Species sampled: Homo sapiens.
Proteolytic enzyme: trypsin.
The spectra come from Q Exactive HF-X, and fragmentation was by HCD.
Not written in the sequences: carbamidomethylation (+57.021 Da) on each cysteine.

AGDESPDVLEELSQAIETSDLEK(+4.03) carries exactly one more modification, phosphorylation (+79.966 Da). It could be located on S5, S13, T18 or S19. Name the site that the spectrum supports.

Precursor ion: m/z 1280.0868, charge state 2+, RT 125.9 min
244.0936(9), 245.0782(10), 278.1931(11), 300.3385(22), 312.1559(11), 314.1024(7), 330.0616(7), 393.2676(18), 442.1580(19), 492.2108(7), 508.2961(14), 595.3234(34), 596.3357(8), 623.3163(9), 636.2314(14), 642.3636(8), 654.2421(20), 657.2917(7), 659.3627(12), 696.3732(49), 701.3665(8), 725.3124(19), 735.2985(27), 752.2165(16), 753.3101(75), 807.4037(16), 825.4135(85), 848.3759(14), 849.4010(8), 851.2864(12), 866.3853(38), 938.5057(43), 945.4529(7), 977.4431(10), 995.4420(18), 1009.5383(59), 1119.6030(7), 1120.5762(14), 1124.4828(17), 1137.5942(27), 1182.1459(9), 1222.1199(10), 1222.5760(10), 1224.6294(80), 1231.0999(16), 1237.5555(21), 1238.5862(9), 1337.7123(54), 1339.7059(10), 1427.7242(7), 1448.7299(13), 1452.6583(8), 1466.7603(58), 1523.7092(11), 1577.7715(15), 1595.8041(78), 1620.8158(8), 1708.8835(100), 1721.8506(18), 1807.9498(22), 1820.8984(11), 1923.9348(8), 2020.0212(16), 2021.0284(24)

Modified at S5: AGDES(+79.97)PDVLEELSQAIETSDLEK(+4.03). For y11 at 1224.6294, y14 at 1595.8041 and y15 at 1708.8835, S5 gives a match and placement on S13 gives none. The ions y7 at 825.4135, y11 at 1224.6294 and y15 at 1708.8835 fit S5 and not T18. With the modification on S5 there is a fit to y7 at 825.4135, y11 at 1224.6294 and y15 at 1708.8835; with it on S19 there is not.

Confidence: 0.99
Explained peaks: y15 at 1708.8835, y7 at 825.4135, y11 at 1224.6294, y14 at 1595.8041, b8-H3PO4 at 753.3101, y9 at 1009.5383, y13 at 1466.7603, y12 at 1337.7123, y6 at 696.3732, y8 at 938.5057, b9-H3PO4 at 866.3853, y5 at 595.3234, y10 at 1137.5942, y18 isotope at 2021.0284, y16 at 1807.9498, b12-H3PO4 at 1237.5555, b7-H3PO4 at 654.2421, b5-H3PO4 at 442.1580, b10-H3PO4 at 995.4420, y3 at 393.2676, b11-H3PO4 at 1124.4828, y7-H2O at 807.4037, b7 at 752.2165, precursor-H3PO4++ at 1231.0999, y18 at 2020.0212, y14-H2O at 1577.7715, y4 at 508.2961, y10-NH3 at 1120.5762, y13-H2O at 1448.7299, b8 at 851.2864, int PDV at 312.1559, b15-H3PO4 at 1523.7092, int DE at 245.0782, b3 at 244.0936, b14-H3PO4 at 1452.6583, y10-H2O at 1119.6030